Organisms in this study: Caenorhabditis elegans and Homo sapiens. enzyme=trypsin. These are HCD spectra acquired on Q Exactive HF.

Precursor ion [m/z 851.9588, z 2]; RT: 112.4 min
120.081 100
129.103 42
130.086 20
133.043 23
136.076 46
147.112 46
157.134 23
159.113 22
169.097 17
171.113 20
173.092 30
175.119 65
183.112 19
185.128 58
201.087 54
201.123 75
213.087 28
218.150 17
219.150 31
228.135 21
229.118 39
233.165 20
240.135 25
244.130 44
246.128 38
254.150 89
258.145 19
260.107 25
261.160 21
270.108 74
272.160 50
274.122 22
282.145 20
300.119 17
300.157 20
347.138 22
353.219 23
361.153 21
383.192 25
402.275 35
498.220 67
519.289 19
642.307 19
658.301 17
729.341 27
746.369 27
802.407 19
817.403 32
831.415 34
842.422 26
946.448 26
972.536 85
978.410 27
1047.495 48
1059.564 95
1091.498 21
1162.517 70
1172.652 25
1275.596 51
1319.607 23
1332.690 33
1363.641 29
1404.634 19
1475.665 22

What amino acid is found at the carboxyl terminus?
K (lysine).

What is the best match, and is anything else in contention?
IASVC[Carbamidomethyl]ISPDSTAVAIAK, probability 0.99

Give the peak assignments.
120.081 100 none
129.103 42 y1-H2O
130.086 20 y1-NH3
133.043 23 imm C(cam)
136.076 46 none
147.112 46 y1
157.134 23 a2
159.113 22 none
169.097 17 none
171.113 20 none
173.092 30 none
175.119 65 none
183.112 19 none
185.128 58 b2
201.087 54 none
201.123 75 y2-NH3
213.087 28 none
218.150 17 y2
219.150 31 none
228.135 21 none
229.118 39 none
233.165 20 none
240.135 25 int ASV-H2O
244.130 44 none
246.128 38 none
254.150 89 b3-H2O
258.145 19 int ASV
260.107 25 none
261.160 21 none
270.108 74 none
272.160 50 b3
274.122 22 none
282.145 20 none
300.119 17 int SPD
300.157 20 none
347.138 22 int SVC[Carbamidomethyl]
353.219 23 b4-H2O
361.153 21 int C[Carbamidomethyl]IS
383.192 25 none
402.275 35 y4
498.220 67 none
519.289 19 none
642.307 19 none
658.301 17 none
729.341 27 none
746.369 27 none
802.407 19 none
817.403 32 none
831.415 34 none
842.422 26 none
946.448 26 none
972.536 85 y10
978.410 27 none
1047.495 48 none
1059.564 95 y11
1091.498 21 none
1162.517 70 none
1172.652 25 y12
1275.596 51 none
1319.607 23 none
1332.690 33 y13
1363.641 29 none
1404.634 19 none
1475.665 22 none
Probable second peptide in the scan: EVAELDTDNWENIR, charge 2, m/z 852.40; its peaks: y1 = 175.119; b2 = 229.118; b3 = 300.157; y6 = 831.415; y9 = 1162.517; y10 = 1275.596; y11 = 1404.634